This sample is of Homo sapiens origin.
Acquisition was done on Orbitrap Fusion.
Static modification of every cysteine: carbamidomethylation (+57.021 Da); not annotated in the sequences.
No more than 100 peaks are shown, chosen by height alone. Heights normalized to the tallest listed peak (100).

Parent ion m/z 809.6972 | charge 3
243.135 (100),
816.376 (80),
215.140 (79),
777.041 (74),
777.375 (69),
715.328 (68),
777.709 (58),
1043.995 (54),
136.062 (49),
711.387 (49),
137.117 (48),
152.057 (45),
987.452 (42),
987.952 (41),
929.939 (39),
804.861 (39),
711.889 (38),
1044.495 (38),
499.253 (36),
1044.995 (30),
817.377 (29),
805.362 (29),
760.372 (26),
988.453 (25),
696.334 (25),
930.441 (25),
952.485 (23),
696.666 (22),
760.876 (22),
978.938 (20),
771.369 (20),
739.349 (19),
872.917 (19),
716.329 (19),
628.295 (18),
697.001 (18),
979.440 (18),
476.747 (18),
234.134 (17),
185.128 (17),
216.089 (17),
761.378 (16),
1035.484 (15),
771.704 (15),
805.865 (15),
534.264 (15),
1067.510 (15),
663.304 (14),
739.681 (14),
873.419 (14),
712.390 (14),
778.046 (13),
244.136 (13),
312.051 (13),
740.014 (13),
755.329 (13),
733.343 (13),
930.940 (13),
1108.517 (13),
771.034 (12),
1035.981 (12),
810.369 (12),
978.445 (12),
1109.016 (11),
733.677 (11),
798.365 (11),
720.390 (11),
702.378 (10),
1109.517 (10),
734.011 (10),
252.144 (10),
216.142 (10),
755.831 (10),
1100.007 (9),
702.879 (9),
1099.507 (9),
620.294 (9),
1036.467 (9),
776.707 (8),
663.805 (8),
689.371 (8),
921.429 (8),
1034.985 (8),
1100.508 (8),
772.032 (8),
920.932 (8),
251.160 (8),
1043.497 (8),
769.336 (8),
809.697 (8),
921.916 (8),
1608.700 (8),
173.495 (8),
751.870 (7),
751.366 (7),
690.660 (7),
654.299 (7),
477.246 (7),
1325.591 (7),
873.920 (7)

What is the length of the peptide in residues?
20 residues long.

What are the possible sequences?
IEIDNK(+8.01)VS(+79.97)DEEDK(+8.01)TSEGQER(+10.01)
Posterior probability: 99%

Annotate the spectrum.
185.128 is y_1, 499.253 is y_4, 628.295 is y_5, 715.328 is y_6, 816.376 is y_7, 952.485 is y_8, 476.747 is y_8^2, 1067.510 is y_9, 534.264 is y_9^2, 1325.591 is y_11, 663.304 is y_11^2, 243.135 is b_2, 798.365 is y_7-18, 654.299 is y_11-18^2, 755.329 is y_13-98^2, 804.861 is y_14-98^2, 872.917 is y_15-98^2, 929.939 is y_16-98^2, 1043.995 is y_18-98^2, 1108.517 is y_19-98^2, 215.140 is a_2, 777.041 is precursor-98^3, 809.697 is precursor^3, 251.160 is internal NK(+8.01), 252.144 is internal DK(+8.01), 216.142 is a_2 13C, 244.136 is b_2 13C, 477.246 is y_8^2 13C, 663.805 is y_11^2 13C, 716.329 is y_6 13C, 755.831 is y_13-98^2 13C, 777.375 is precursor-98^3 13C, 777.709 is precursor-98^3 13C2, 778.046 is precursor-98^3 13C3, 805.362 is y_14-98^2 13C, 805.865 is y_14-98^2 13C2, 817.377 is y_7 13C, 873.419 is y_15-98^2 13C, 873.920 is y_15-98^2 13C2, 930.441 is y_16-98^2 13C, 930.940 is y_16-98^2 13C2, 1044.495 is y_18-98^2 13C, 1044.995 is y_18-98^2 13C2, 1109.016 is y_19-98^2 13C, 1109.517 is y_19-98^2 13C2